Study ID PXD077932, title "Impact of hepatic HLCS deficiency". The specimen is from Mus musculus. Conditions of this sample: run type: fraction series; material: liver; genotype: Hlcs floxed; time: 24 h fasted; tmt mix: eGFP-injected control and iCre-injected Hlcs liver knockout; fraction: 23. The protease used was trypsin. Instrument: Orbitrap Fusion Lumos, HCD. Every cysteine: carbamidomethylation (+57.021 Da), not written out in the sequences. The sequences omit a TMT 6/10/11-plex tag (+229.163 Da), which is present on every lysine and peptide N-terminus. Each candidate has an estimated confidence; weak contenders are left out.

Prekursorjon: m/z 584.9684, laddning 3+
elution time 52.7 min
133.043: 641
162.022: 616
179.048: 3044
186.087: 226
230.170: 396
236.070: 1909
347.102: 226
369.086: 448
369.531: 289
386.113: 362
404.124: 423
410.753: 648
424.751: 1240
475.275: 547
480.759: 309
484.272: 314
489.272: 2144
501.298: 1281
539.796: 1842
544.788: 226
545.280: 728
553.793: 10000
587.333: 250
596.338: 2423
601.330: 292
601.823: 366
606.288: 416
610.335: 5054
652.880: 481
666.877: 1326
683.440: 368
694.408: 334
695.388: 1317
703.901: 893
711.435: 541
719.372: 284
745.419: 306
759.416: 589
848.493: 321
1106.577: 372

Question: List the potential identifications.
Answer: RDPLHEELLGQGC
Confidence in the match: 99%

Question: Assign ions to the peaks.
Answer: 133.043 = imm. C(cam), 179.048 = y(1), 186.087 = GQ internal, 230.170 = intact tag, 236.070 = y(2), 347.102 = y(3)-NH3, 404.124 = y(4)-NH3, 424.751 = b(5)²⁺, 480.759 = b(6)-NH3²⁺, 484.272 = b(2)-NH3, 489.272 = b(6)²⁺, 501.298 = b(2), 544.788 = b(7)-H2O²⁺, 545.280 = b(7)-NH3²⁺, 553.793 = b(7)²⁺, 601.330 = b(8)-H2O²⁺, 601.823 = b(8)-NH3²⁺, 606.288 = PLHEE internal, 610.335 = b(8)²⁺, 666.877 = b(9)²⁺, 683.440 = a(4), 694.408 = b(4)-NH3, 695.388 = b(10)²⁺, 711.435 = b(4), 719.372 = PLHEEL internal, 759.416 = b(11)²⁺, 848.493 = b(5), 1106.577 = b(7)

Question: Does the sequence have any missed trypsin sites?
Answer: 1; cleavage was missed after R1.

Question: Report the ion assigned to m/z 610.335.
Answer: At m/z 610.335: b(8)²⁺, corresponding to the first 8 residues (RDPLHEEL), charge 2+.

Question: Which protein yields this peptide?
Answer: Sarcosine dehydrogenase, mitochondrial (Sardh, Q99LB7), residues 486 to 498.

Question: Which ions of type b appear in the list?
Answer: b2, b4, b5, b6, b7, b8, b9, b10 and b11.